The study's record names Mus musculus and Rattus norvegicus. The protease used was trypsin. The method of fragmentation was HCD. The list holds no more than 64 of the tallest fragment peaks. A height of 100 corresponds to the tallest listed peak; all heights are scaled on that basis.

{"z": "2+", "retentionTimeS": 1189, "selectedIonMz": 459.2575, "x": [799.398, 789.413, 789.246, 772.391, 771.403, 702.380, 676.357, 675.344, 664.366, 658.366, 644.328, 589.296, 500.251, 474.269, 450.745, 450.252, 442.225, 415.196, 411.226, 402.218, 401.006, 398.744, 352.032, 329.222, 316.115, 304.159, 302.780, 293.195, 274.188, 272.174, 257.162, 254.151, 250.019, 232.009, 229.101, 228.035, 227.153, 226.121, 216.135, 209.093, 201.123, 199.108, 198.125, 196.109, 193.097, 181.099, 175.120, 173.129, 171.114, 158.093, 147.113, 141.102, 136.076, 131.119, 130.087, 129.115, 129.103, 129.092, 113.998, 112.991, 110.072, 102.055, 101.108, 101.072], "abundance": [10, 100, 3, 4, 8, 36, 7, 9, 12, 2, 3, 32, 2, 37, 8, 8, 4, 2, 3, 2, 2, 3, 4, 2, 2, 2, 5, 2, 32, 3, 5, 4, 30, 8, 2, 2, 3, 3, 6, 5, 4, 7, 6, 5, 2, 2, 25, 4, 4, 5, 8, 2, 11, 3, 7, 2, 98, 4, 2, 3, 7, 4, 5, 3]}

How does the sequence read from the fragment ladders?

Neutral mass 916.500 Da (precursor m/z 459.2575, 2+).

Take water plus a proton (19.018) as the start and read the y series from the C-terminus:
y1 175.120: +156.102 = R
y2 274.188: +99.068 = V
y4 474.269: +200.081 = a gap that may be A + E (this step gives no order)
y5 589.296: +115.027 = D
y6 702.380: +113.084 = L/I
y7 789.413: +87.033 = S
Intact peptide (MH+) less the final y ion: 128.09 = K

Start at 1.007 (a proton) and follow the b series from the N-terminus:
b2 216.135: +215.128 = a gap that may be K + S (this step gives no order)
b3 329.222: +113.087 = L/I
b ion 644.328: +315.106 = a gap that may be E + W (this step gives no order)
From the last b ion to the whole peptide (MH+, less water): 255.17 = a gap that may be R + V (this step gives no order)

Putting the steps together: KSLD<gap 200.081>VR. This is not a full sequence. L stands for leucine or isoleucine, which have the same mass.

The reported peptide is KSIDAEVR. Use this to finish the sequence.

The gap of 200.081 is AE, calculated 200.080.
Whole peptide: calculated 916.498 Da, measured 916.500.

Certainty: 99%
Assignments:
| m/z | ion |
|---|---|
| 101.108 | a1+ |
| 102.055 | imm. E |
| 129.115 | imm. R |
| 158.093 | y1-NH3+ |
| 173.129 | int. SI-CO |
| 175.120 | y1+ |
| 198.125 | b2-H2O+ |
| 199.108 | b2-NH3+ |
| 201.123 | int. SI |
| 216.135 | b2+ |
| 257.162 | y2-NH3+ |
| 274.188 | y2+ |
| 316.115 | int. DAE |
| 329.222 | b3+ |
| 450.252 | p-H2O++ |
| 450.745 | p-NH3++ |
| 474.269 | y4+ |
| 589.296 | y5+ |
| 644.328 | b6+ |
| 702.380 | y6+ |
| 771.403 | y7-H2O+ |
| 772.391 | y7-NH3+ |
| 789.413 | y7+ |